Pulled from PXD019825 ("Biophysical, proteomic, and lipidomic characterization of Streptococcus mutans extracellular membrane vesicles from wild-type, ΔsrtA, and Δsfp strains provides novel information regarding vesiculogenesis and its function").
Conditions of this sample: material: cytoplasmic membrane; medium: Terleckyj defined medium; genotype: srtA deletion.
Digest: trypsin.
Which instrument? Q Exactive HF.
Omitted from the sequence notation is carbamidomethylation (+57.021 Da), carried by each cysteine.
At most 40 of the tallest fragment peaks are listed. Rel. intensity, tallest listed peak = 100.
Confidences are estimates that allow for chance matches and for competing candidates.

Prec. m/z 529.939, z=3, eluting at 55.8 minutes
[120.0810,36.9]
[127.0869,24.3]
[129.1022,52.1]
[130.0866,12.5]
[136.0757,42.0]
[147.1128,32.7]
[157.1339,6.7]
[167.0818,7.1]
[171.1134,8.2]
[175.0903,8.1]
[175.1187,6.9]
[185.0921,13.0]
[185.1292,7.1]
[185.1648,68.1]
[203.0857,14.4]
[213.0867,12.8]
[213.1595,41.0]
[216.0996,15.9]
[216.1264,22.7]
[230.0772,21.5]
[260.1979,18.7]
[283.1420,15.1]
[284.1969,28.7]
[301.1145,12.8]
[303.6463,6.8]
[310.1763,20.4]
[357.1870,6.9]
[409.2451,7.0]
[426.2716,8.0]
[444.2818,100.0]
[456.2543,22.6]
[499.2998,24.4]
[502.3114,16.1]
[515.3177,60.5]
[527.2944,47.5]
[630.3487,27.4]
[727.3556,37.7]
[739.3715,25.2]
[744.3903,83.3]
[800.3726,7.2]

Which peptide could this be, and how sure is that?
1) IVAMTGDGVNDAPSLK (firm, 99%)

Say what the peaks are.
129.1022: y1-H2O
130.0866: y1-NH3
147.1128: y1
167.0818: internal PS-H2O
171.1134: internal VA
175.0903: internal AM-CO
185.0921: internal PS
185.1648: a2
203.0857: internal AM
213.1595: b2
230.0772: internal ND
260.1979: y2
284.1969: b3
301.1145: internal NDA
426.2716: y4-H2O
444.2818: y4
515.3177: y5
630.3487: y6
744.3903: y7

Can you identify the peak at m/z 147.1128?
Ion: y1. m/z: 147.1128. Corresponds to the last residue (K), charge 1+.